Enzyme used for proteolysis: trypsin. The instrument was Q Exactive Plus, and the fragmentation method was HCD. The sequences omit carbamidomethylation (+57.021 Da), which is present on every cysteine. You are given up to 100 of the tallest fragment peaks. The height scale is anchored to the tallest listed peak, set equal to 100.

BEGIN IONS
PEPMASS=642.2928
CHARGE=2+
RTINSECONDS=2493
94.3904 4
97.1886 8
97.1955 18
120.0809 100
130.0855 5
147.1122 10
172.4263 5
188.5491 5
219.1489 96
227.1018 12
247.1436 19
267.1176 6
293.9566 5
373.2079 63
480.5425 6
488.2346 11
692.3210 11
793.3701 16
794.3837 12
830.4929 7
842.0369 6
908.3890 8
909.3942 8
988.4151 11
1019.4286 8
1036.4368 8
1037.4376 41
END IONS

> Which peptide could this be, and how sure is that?
FVEDTGFN(deam)PEK
Estimated confidence: almost certain
Alternative assignments: -

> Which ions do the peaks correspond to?
120.0809  F immonium
130.0855  y1-NH3
147.1122  y1
219.1489  a2
227.1018  PE internal
247.1436  b2
373.2079  y3
488.2346  y4
692.3210  y6
793.3701  y7
908.3890  y8
909.3942  y8 isotope
1019.4286  y9-H2O
1037.4376  y9

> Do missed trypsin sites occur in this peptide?
There are none.

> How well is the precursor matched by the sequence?
Taking 642.2932 as the calculated m/z, the error equals -0.5 ppm.

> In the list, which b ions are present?
b2.

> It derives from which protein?
Lipocalin 1 (LCN1, G3TP48), residues 148 to 158.